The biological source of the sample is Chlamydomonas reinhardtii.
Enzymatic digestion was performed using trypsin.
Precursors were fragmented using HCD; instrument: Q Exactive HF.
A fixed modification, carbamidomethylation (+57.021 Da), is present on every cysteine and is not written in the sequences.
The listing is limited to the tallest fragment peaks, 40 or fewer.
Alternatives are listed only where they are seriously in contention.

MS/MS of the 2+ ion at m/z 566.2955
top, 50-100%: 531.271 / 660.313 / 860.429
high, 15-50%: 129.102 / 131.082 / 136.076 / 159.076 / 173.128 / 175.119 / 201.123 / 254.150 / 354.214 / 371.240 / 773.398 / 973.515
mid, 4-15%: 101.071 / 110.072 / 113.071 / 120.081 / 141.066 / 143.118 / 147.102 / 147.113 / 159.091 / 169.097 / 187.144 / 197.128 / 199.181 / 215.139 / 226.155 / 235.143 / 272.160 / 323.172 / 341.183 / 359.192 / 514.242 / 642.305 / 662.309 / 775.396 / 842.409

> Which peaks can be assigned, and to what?
* 175.119 = y(1) +R
* 371.240 = y(3) +PV
* 531.271 = y(4) +C
* 660.313 = y(5) +E
* 773.398 = y(6) +L
* 860.429 = y(7) +S
* 973.515 = y(8) +L
* 159.076 = b(2) +GT
* 272.160 = b(3) +L
* 359.192 = b(4) +S
* 354.214 = y(3)-NH3
* 514.242 = y(4)-NH3
* 642.305 = y(5)-H2O
* 141.066 = b(2)-H2O
* 254.150 = b(3)-H2O
* 341.183 = b(4)-H2O
* 131.082 = a(2)
* 173.128 = int(LS-CO)
* 187.144 = int(TL-CO)
* 197.128 = int(PV)
* 201.123 = int(LS)
* 215.139 = int(TL)

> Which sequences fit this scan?
  GTLSLECPVR, probability 99%

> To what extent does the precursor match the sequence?
Taking 566.2950 as the calculated m/z, the error equals +0.9 ppm.

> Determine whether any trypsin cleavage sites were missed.
No missed sites.

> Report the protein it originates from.
Uncharacterized protein (CHLRE_01g025400v5, A0A2K3E6E5), residues 4623 to 4632.